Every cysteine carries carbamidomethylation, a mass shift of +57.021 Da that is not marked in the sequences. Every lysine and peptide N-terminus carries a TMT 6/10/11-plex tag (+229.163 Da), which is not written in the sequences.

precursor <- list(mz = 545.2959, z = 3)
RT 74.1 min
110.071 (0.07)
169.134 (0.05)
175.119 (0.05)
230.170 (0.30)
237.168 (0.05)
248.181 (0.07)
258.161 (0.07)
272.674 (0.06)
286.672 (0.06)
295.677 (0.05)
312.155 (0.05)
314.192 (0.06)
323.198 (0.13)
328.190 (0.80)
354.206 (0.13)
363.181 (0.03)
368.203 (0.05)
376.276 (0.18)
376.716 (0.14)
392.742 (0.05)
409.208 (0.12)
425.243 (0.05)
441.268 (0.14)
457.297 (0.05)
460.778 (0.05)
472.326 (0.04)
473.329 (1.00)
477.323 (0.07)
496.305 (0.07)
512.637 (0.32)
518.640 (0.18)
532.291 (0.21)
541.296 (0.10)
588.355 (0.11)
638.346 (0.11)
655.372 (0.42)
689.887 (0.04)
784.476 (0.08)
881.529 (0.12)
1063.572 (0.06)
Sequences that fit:
* ERGT[+79.9663]PPVDPK (confidence 99%)
PTMs: phosphorylation on T4
Molecular formula: C63[13C]8H119N16[15N]2O23P
Matched intensity: 75%
Cleavages seen: 7 of 9
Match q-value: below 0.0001
Residues the ladder does not order: E1-R2, P6-V7
Assignments:
376.276: y1
473.329: y2
237.168: y2^2+
588.355: y3
784.476: y5
392.742: y5^2+
881.529: y6
441.268: y6^2+
258.161: b2^2+
286.672: b3^2+
655.372: b4-H3PO4
328.190: b4-H3PO4^2+
376.716: b5-H3PO4^2+
425.243: b6-H3PO4^2+
1063.572: b8-H3PO4
532.291: b8-H3PO4^2+
512.637: precursor-H3PO4^3+
312.155: internal PVD
409.208: internal PPVD
230.170: cleaved tag

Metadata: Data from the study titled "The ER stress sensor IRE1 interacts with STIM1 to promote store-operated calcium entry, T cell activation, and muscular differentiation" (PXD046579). The analysed material came from Mus musculus. Conditions of this sample: strain: mouse embryonic fibroblasts; material: cells; medium: 25 mM glucose medium; extract: Fe-NTA phosphopeptide enrichment; mixed genotypes: IRE1 knockout and IRE1 knockout with IRE1-HA re-expression. The peptides result from digestion with trypsin. The measurements used Orbitrap Fusion Lumos as the mass spectrometer and HCD for fragmentation.